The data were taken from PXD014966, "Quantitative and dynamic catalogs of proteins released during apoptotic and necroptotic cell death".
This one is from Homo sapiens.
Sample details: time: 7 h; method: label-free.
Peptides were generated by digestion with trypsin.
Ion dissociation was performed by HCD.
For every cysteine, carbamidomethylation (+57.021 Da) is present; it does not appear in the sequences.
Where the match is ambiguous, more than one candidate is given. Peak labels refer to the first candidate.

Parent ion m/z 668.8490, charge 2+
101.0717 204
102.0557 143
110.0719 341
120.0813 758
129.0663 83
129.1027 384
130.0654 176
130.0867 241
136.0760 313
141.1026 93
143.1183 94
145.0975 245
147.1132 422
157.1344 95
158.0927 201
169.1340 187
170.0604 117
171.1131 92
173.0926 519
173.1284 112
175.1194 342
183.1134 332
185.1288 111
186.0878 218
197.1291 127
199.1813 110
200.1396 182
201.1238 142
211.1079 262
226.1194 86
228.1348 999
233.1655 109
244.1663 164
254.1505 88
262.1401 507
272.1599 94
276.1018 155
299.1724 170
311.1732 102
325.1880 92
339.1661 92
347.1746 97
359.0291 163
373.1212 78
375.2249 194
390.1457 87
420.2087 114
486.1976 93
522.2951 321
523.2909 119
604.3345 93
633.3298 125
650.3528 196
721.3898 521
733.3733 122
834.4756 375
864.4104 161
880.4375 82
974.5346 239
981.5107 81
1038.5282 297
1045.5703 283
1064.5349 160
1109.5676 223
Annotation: [(147.1132, "y1 +K"), (262.1401, "y2 +D"), (375.2249, "y3 +I"), (522.2951, "y4 +F"), (650.3528, "y5 +Q"), (721.3898, "y6 +A"), (834.4756, "y7 +L"), (981.5107, "y8 +M(ox)"), (1038.5282, "y9 +G"), (1109.5676, "y10 +A"), (228.1348, "b2 +IN"), (299.1724, "b3 +A"), (129.1027, "y1-H2O"), (130.0867, "y1-NH3"), (633.3298, "y5-NH3"), (974.5346, "y9-CH4SO"), (1045.5703, "y10-CH4SO"), (211.1079, "b2-NH3"), (339.1661, "b4-NH3"), (200.1396, "a2"), (129.0663, "int AG"), (157.1344, "int LA-CO"), (158.0927, "int NA-CO"), (185.1288, "int LA"), (186.0878, "int NA"), (276.1018, "int AGM(ox)"), (347.1746, "int AQF"), (390.1457, "int NAGM(ox)"), (101.0717, "Q immonium"), (120.0813, "F immonium")]
Putative peptide: INAGM(ox)LAQFIDK - very strong, 99%
Mods: oxidation on M5; Chemical formula: C59H97N15O18S; Theoretical neutral mass: 1335.6857 Da; Mass error: -1.7 ppm; Share of listed intensity explained: 60%; Source protein: Replication protein A 14 kDa subunit (RPA3, P35244); Residues: 12-23; Organism: Homo sapiens; Residues whose order the peaks leave open: I1-N2